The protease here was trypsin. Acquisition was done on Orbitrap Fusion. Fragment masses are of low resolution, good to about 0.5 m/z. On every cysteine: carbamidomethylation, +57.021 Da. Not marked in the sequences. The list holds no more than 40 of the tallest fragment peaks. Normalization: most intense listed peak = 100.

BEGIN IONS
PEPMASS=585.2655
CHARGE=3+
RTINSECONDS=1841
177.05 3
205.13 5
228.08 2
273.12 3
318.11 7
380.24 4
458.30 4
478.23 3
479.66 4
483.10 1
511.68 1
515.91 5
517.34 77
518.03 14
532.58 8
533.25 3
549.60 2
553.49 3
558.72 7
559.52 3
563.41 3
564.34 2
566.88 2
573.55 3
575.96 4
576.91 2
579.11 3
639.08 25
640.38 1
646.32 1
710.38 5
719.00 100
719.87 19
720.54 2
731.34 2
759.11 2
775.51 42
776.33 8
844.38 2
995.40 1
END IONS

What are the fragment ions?
177.05 [a2]; 205.13 [b2]; 318.11 [b3]; 380.24 [y6²⁺]; 458.30 [y8²⁺]; 478.23 [b4]; 479.66 [y12³⁺]; 515.91 [y9²⁺]; 517.34 [y13³⁺]; 639.08 [y11²⁺]; 646.32 [y5]; 719.00 [y12²⁺]; 775.51 [y13²⁺]; 995.40 [b9]

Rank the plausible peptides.
1. GFICDMDGVIYHGNR (0.99)

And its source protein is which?
HAD-IIA family hydrolase (PTZ04_19165, A0ABT5UTT3), residues 14 to 28 (not unique: other genes encoding it, 2).

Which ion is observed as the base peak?
Identity of m/z 719.00: y12²⁺ - the last 12 residues (CDMDGVIYHGNR), charge 2+.